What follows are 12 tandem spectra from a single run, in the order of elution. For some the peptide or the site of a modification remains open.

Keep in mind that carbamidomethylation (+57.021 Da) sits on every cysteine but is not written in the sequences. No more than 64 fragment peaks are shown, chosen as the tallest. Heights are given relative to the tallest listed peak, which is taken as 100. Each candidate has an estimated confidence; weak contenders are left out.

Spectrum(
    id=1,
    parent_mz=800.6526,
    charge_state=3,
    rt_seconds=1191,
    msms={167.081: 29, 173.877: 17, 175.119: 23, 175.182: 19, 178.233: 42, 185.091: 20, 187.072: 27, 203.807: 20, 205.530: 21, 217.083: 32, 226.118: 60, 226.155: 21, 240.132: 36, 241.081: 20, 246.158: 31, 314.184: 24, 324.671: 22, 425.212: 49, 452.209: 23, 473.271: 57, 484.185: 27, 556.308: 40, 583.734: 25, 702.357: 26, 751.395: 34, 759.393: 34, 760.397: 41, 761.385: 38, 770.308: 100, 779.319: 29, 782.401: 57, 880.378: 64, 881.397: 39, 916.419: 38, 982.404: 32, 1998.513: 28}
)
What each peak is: no assignments
Putative peptide: no reliable match

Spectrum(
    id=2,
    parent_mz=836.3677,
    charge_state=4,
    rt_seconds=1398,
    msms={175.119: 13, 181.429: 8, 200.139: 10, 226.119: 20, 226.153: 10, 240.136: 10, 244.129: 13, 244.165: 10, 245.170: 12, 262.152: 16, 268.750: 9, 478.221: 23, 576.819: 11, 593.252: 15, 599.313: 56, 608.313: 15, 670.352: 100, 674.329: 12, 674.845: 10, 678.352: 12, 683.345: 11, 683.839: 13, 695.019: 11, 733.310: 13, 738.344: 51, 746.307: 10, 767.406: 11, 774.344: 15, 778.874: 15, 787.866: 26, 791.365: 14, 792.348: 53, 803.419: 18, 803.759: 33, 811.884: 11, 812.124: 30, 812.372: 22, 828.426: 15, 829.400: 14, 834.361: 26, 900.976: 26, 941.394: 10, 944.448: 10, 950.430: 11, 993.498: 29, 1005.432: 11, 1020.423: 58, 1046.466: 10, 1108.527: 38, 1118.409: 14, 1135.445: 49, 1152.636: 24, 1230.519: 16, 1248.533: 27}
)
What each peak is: no assignments
Putative peptide: no peptide assigned

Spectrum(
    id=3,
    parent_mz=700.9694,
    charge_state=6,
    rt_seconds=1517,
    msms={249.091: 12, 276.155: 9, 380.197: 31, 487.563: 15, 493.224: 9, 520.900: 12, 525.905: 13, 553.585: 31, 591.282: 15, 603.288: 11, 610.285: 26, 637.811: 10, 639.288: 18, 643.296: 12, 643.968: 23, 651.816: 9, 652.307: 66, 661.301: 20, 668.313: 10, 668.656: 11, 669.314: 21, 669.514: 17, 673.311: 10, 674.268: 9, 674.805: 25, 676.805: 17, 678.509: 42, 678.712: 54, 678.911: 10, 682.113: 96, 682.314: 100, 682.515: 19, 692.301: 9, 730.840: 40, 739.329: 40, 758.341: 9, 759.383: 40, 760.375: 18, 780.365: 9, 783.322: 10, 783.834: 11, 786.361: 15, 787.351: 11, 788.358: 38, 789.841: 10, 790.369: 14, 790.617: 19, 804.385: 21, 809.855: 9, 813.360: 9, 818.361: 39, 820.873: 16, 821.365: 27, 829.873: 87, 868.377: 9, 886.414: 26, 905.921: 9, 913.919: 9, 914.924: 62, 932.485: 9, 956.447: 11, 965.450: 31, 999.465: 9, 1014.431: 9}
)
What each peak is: no assignments
Putative peptide: no reliable match

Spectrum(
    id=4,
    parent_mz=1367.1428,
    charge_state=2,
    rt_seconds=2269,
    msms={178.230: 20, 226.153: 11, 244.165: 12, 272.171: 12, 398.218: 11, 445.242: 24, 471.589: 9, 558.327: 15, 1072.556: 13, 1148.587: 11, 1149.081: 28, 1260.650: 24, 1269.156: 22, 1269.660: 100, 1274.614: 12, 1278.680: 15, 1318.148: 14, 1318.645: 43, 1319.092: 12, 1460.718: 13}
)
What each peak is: no assignments
Putative peptide: no peptide assigned

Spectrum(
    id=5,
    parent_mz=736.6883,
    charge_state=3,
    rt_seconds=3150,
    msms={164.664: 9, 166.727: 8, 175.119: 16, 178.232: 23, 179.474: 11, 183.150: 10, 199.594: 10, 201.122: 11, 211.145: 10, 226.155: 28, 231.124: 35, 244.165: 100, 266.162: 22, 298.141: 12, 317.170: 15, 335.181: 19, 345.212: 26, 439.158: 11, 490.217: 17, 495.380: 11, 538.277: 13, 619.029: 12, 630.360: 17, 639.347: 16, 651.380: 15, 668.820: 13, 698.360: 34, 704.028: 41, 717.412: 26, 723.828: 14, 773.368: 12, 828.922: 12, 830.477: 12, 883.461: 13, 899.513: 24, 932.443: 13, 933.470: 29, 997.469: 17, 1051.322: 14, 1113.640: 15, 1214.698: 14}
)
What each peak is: no assignments
Putative peptide: no reliable match

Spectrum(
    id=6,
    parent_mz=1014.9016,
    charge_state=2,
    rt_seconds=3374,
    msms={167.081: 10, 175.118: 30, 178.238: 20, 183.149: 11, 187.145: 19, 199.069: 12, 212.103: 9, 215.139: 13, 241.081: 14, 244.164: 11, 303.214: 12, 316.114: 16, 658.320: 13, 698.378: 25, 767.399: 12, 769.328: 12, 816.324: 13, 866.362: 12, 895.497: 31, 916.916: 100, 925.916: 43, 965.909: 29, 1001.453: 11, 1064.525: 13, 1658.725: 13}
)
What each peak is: no assignments
Putative peptide: unidentified

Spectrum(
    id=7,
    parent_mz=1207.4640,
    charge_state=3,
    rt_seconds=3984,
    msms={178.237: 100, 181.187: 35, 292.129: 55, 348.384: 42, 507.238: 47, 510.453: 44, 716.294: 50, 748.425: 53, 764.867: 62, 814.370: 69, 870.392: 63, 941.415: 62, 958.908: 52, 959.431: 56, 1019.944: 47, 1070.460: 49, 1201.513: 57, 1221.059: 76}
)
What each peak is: 507.238 (y(5)) | 870.392 (y(8) +FTD) | 941.415 (y(9) +A) | 1070.460 (y(10) +E) | 1201.513 (y(11) +M) | 716.294 (b(6)-NH3)
Putative peptide: QQYQNALTACHMDSS(ph)PQS(ph)PDMEAFTDGDSTK
Conf.: 0.25
Competing matches: QQYQNALT(ph)ACHMDSS(ph)PQSPDMEAFTDGDSTK - 0.10; QQYQNALTACHMDS(ph)S(ph)PQSPDMEAFTDGDSTK - 0.10; QQYQNALT(ph)ACHMDSSPQS(ph)PDMEAFTDGDSTK - 0.05

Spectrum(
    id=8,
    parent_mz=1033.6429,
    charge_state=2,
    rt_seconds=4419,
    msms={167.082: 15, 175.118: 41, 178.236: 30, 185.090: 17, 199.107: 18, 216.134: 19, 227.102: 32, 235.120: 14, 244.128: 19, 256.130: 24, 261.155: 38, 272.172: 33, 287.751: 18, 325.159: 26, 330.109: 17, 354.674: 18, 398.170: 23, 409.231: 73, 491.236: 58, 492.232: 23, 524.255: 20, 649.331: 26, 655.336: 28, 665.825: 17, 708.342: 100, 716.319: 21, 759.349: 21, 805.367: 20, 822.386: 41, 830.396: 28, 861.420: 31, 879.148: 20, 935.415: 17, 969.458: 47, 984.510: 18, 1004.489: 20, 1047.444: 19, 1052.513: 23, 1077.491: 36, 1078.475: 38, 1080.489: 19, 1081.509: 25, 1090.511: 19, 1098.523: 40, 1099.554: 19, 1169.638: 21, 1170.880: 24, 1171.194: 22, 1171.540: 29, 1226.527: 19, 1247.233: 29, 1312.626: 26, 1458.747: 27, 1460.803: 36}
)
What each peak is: no assignments
Putative peptide: none found

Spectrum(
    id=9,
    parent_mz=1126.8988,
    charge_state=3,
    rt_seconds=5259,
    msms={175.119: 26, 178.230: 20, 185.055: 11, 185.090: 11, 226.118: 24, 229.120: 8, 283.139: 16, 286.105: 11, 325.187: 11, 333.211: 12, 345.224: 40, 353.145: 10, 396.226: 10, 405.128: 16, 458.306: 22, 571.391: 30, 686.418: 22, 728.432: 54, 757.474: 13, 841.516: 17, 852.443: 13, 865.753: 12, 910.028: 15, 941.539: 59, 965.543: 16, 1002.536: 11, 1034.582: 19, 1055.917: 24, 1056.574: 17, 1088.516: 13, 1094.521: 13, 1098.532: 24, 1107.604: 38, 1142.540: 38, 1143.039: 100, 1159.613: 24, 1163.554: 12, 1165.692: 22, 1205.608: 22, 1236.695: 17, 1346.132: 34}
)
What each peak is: no assignments
Putative peptide: not identified

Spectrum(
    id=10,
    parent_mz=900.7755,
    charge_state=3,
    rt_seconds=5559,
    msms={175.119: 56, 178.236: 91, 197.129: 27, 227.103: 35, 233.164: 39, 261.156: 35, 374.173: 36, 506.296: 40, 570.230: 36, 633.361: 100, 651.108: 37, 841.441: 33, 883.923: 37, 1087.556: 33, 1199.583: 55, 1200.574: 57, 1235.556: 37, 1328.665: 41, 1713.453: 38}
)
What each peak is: no assignments
Putative peptide: no peptide assigned

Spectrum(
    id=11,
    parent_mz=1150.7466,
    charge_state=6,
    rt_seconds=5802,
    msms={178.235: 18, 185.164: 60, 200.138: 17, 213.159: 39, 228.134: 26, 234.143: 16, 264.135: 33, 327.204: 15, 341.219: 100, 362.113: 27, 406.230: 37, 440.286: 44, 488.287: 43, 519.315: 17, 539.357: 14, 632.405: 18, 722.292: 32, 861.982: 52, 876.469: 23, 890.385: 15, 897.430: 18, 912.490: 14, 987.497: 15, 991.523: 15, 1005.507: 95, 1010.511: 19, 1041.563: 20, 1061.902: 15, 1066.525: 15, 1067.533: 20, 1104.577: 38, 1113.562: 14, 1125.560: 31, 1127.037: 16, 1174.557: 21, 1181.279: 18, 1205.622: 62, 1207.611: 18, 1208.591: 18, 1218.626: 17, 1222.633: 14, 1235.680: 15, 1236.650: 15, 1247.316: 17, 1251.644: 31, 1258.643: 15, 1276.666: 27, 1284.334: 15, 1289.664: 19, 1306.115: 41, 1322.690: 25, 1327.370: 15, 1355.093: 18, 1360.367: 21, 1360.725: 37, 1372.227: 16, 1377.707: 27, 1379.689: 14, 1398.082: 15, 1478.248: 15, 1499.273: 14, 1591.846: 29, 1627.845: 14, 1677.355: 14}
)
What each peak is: no assignments
Putative peptide: no confident match

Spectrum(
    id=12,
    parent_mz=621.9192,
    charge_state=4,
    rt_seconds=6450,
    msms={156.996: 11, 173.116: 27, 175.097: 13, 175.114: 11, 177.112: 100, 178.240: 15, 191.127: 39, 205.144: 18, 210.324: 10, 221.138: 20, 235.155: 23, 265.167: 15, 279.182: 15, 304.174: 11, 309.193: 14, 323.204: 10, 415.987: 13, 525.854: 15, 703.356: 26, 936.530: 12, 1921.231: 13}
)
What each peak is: no assignments
Putative peptide: not identified

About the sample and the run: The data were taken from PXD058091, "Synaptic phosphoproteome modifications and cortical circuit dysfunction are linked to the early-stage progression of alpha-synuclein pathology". Taxon: Mus musculus. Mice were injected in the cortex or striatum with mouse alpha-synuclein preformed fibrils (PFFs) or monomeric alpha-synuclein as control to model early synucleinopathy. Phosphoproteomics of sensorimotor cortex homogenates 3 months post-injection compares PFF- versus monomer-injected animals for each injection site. The sample: strain: C57; material: sensorimotor cortex homogenate; treatment: alpha-synuclein preformed fibrils; time: 3 months post-injection; extract: phosphopeptide enrichment (PolyMAC). Digested with trypsin. Recorded with HCD fragmentation (instrument: Orbitrap Fusion Lumos).